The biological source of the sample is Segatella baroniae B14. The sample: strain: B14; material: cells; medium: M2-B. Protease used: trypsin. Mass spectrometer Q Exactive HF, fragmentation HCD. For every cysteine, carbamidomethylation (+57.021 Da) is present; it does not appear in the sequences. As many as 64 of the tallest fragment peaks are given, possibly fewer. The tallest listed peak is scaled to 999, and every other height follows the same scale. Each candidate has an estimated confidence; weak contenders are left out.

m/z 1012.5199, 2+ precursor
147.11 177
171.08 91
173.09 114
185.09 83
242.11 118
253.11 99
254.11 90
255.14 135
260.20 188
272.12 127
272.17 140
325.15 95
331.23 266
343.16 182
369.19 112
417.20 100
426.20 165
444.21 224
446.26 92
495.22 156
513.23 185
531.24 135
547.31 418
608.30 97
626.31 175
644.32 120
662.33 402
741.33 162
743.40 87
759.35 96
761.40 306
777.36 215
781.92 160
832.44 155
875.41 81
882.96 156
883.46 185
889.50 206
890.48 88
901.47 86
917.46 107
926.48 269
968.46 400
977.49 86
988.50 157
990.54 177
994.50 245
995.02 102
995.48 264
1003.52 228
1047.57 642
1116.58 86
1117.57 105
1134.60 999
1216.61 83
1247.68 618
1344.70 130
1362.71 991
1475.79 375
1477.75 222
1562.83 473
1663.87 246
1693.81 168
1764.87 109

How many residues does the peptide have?
20 residues.

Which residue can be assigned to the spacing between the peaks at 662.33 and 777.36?
They sit 115.03 apart, and that matches aspartate (D) (residue mass 115.03).

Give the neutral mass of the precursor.
By the relation M = (m/z − 1.00728) × 2, M is 2023.025 Da.

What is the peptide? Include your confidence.
ATSTTSLDLSGTKVDTDALK
Assignment confidence: high

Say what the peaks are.
y1 147.11, y2 260.20, y3 331.23, y4 446.26, y5 547.31, y7 761.40, y8 889.50, y9 990.54, y10 1047.57, y11 1134.60, y12 1247.68, y14 1475.79, y15 1562.83, y15(2+) 781.92, y16 1663.87, y16(2+) 832.44, y17(2+) 882.96, y18(2+) 926.48, b2 173.09, b7 662.33, b8 777.36, b14 1362.71, b15 1477.75, b17 1693.81, y7-H2O 743.40, y11-H2O 1116.58, y11-NH3 1117.57, b3-H2O 242.11, b4-H2O 343.16, b5-H2O 444.21, b6-H2O 531.24, b7-H2O 644.32, b8-H2O 759.35, b14-H2O 1344.70, precursor-H2O(2+) 1003.52, internal-TSLD 417.20, y17(2+) iso1 883.46

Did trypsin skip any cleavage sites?
1: after K13.

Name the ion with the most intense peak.
The peak at m/z 1134.60 comes from y11, that is, the last 11 residues (SGTKVDTDALK), charge 1+.

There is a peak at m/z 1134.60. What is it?
Assignment for m/z 1134.60: y11, i.e. the last 11 residues (SGTKVDTDALK), charge 1+.